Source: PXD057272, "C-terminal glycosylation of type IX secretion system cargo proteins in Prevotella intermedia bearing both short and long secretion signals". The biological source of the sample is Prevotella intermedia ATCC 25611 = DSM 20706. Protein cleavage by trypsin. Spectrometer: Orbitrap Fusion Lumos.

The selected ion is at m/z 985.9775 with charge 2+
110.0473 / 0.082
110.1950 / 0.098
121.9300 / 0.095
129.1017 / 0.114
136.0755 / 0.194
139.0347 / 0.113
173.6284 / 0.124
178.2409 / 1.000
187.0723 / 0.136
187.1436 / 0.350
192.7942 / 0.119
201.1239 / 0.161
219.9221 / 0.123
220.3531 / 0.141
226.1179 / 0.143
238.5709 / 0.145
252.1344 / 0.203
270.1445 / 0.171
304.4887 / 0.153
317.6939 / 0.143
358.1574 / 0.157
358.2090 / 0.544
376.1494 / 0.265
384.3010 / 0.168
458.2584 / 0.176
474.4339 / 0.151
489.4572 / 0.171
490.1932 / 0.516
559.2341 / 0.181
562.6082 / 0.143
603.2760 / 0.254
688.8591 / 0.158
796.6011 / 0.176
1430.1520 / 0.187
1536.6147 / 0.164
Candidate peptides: {"[Delta:H(2)C(2)]-YGENIYFNSLEASVPNK": "40%", "something else": "60%"}
Neutral mass: 1969.940 Da
What each peak is: 358.2090 [y3], 376.1494 [b3], 490.1932 [b4], 603.2760 [b5], 129.1017 [y1-H2O], 136.0755 [Imm-Y]